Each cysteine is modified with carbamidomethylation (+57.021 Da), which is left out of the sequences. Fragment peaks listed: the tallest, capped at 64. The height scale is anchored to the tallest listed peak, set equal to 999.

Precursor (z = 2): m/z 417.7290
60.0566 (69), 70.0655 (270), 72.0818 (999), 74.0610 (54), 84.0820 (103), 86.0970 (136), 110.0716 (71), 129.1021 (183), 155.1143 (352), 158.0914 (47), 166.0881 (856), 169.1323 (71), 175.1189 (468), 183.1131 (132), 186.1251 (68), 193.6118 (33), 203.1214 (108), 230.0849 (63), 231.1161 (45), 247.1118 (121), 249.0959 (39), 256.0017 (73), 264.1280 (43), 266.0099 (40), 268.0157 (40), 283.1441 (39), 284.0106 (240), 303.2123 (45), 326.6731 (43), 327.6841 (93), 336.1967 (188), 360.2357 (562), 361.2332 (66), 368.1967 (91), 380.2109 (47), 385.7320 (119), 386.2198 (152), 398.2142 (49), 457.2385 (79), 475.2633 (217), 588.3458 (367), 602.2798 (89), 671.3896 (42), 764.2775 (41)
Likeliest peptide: VM[Oxidation]LDGKR - 99%
Calculated mass: 833.4429 Da
Precursor mass error: +0.6 ppm
Bond coverage: 6 of 6
Source protein: Small ribosomal subunit protein uS7 (rpsG, Q04MH8)
Location: 30-36
Species: Streptococcus pneumoniae
Observed mass: 833.443 Da
What each peak is:
m/z 72.0818: immonium V
m/z 84.0820: immonium K-NH3
m/z 86.0970: immonium L/I
m/z 158.0914: y1-NH3
m/z 175.1189: y1
m/z 183.1131: b2-CH4SO
m/z 186.1251: int GK
m/z 247.1118: b2
m/z 303.2123: y2
m/z 336.1967: y6-CH4SO++
m/z 360.2357: y3
m/z 368.1967: y6++
m/z 385.7320: parent-CH4SO++
m/z 475.2633: y4
m/z 588.3458: y5

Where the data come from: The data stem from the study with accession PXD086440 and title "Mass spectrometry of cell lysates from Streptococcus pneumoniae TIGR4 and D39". Species listed for the study: Streptococcus pneumoniae TIGR4 and Streptococcus pneumoniae D39. Proteins were digested with trypsin. Measurements were performed with Q Exactive HF as the instrument.